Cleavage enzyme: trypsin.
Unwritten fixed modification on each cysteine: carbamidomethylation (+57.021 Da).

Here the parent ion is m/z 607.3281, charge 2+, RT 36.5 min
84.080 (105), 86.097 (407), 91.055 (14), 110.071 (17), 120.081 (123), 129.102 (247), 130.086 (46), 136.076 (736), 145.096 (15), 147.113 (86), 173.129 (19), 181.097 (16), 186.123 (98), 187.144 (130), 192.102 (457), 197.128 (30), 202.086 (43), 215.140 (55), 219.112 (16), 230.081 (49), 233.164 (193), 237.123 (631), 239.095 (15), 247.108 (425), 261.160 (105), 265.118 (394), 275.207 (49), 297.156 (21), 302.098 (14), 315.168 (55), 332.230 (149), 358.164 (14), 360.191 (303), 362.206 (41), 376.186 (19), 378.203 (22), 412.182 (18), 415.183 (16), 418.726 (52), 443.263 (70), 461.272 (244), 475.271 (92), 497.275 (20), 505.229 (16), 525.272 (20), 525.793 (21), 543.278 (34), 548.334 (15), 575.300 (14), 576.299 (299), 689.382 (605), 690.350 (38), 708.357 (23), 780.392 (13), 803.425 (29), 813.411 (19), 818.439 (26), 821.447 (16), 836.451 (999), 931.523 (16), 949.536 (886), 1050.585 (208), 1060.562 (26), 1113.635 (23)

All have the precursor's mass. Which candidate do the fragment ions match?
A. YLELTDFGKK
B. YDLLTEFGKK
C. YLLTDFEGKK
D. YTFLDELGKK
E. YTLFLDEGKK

E fits best.

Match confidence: confident, 99%
Fragment matches: 836.451 y7, 949.536 y8, 136.076 imm. Y, 237.123 a2, 689.382 y6, 247.108 b2-H2O, 86.097 imm. L/I, 265.118 b2, 360.191 b3-H2O, 576.299 y5, 129.102 y1-H2O, 461.272 y4, 1050.585 y9, 233.164 int LF-CO, 332.230 y3, 187.144 int TL-CO, 120.081 imm. F, 261.160 int LF, 84.080 imm. K-NH3, 186.123 int GK, 475.271 y8++, 147.113 y1, 443.263 y4-H2O, 215.140 int TL, 315.168 int EGK, 418.726 y7++, 275.207 y2, 130.086 y1-NH3, 362.206 int TLF, 197.128 int TL-H2O, 818.439 y7-H2O, 378.203 b3, 525.793 y9++, 297.156 int EGK-H2O, 525.272 b4, 497.275 a4, 376.186 int FLD, 505.229 int FLDE, 415.183 int LDEG, 931.523 y8-H2O, 302.098 int DEG